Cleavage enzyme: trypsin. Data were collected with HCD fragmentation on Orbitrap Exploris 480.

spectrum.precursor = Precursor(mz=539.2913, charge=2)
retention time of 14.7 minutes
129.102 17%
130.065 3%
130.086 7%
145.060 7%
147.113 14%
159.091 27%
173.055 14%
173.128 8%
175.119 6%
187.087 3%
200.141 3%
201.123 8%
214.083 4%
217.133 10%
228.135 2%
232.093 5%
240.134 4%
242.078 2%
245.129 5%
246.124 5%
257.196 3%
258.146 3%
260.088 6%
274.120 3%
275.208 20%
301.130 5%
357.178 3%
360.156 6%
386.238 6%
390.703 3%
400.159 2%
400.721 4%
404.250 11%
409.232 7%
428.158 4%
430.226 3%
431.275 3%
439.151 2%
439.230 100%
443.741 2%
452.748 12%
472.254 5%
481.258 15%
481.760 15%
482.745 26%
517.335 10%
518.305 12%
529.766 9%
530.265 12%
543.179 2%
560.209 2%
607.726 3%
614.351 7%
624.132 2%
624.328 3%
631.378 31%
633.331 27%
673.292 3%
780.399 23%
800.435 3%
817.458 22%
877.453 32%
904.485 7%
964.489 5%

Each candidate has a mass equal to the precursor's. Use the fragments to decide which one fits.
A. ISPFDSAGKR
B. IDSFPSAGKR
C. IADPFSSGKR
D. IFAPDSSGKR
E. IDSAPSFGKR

ISPFDSAGKR (A). Matched b and y ion counts: 11 for A, 5 for B, 3 for C, 3 for D and 3 for E.

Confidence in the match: firm
Matched peaks: 439.230 -> y8++; 877.453 -> y8; 633.331 -> y6; 482.745 -> y9++; 780.399 -> y7; 518.305 -> y5; 173.128 -> a2; 201.123 -> b2; 175.119 -> y1; 360.156 -> int. PFD; 964.489 -> y9; 390.703 -> y7++; 430.226 -> y8-H2O++; 431.275 -> y4
Probably co-isolated: DGSWNIEKK [z=2] - 147.113 -> y1; 173.055 -> b2; 260.088 -> b3; 275.208 -> y2; 404.250 -> y3; 517.335 -> y4; 560.209 -> b5; 631.378 -> y5; 673.292 -> b6; 817.458 -> y6; 904.485 -> y7